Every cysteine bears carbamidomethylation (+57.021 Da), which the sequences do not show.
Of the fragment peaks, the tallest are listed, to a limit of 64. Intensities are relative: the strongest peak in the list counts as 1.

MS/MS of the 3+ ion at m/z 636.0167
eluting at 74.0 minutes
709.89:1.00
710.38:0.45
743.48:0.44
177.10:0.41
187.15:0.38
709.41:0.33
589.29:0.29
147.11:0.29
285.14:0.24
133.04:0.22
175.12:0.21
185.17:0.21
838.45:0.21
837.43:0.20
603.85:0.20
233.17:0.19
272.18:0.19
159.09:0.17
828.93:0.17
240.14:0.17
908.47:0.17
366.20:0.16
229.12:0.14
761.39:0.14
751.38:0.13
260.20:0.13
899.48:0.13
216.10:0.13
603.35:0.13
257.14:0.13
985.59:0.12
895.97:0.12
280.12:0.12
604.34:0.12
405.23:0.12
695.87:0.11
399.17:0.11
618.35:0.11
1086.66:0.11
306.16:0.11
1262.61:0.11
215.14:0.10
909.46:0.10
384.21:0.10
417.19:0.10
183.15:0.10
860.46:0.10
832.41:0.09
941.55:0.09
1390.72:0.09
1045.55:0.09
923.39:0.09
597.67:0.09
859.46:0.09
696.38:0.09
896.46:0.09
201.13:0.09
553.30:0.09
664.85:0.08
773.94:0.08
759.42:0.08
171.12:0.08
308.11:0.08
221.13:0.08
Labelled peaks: y1 +K at 147.11 | y7 at 837.43 | y8 +A at 908.47 | b8 at 899.48 | imm W at 159.09
Likeliest peptide: LNEIKDSVVAGFQWATK, probability 45%; or none of these, probability 55%
Precursor neutral mass: 1905.028 Da

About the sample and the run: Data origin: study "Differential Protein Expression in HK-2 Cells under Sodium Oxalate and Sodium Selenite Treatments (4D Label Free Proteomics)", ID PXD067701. Origin (species): Homo sapiens. Recorded for this sample: strain: HK-2; material: cells. Digestion was done with trypsin. Recorded with HCD fragmentation (instrument: Q Exactive).